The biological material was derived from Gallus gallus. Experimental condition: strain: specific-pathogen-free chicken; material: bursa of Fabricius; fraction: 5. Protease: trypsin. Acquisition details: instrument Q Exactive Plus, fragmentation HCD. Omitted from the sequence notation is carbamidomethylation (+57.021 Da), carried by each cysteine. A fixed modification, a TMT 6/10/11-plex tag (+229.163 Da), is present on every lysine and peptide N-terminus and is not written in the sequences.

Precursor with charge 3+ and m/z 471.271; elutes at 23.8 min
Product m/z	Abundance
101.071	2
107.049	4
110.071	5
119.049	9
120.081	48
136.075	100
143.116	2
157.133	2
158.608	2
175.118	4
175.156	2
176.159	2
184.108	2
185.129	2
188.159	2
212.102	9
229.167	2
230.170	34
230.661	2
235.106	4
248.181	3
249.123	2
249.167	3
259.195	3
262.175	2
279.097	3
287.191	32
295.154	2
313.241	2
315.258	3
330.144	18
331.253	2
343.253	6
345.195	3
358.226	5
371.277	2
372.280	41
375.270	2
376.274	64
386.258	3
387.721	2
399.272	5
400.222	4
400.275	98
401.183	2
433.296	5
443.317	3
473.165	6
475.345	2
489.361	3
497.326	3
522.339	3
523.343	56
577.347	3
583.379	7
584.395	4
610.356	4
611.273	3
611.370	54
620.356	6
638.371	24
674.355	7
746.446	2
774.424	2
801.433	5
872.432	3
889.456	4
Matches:
* GIPNYDFK (0.99)
PTMs: only the fixed ones
Molecular formula: C61[13C]8H104N12[15N]2O17
Calculated mass: 1410.7913 Da
Explained intensity: 79%
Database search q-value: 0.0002
Neutral mass: 1410.791 Da
Order not shown by the fragments: none
Ions assigned:
120.081 imm(F)
136.075 imm(Y)
184.108 internal PN-CO
212.102 internal PN
230.170 cleaved tag
259.195 a1
262.175 y2++
279.097 internal YD
287.191 b1
372.280 a2
376.274 y1
400.275 b2
497.326 b3
523.343 y2
583.379 a4
611.370 b4
620.356 y3-H2O
638.371 y3
801.433 y4
872.432 b6-NH3
889.456 b6